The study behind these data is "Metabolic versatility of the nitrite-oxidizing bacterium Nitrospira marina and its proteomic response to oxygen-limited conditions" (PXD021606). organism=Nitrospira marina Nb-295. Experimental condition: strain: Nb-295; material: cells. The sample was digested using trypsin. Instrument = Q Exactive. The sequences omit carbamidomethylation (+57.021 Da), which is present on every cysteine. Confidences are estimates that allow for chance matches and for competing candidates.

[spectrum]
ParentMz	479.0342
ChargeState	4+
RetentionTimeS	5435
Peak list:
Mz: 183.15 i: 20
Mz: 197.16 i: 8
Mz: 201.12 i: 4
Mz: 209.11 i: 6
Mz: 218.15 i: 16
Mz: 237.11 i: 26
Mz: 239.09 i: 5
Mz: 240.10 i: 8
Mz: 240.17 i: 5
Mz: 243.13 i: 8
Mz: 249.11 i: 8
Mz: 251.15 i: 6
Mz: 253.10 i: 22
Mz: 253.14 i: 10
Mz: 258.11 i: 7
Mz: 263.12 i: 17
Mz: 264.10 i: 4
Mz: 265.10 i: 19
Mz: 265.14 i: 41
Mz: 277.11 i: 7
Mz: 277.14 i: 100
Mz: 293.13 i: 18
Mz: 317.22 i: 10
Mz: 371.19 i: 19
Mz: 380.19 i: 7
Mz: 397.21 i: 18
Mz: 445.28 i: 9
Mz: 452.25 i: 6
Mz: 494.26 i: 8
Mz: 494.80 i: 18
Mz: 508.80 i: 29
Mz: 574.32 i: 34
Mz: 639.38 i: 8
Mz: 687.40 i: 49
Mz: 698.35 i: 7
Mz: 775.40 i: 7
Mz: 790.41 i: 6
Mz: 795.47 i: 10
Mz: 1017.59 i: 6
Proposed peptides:
1. KISSMKDLLPILEQVAK: 0.99
Calculated monoisotopic mass: 1912.1067 Da
Error: +0.5 ppm
Share of listed intensity explained: 36%
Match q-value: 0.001
Annotated peaks: y2 218.15, y3 317.22, y4 445.28, y5 574.32, y6 687.40, b7 790.41, b8++ 452.25, b9++ 508.80, y2-NH3 201.12, b5-H2O++ 265.14, internal LEQ 371.19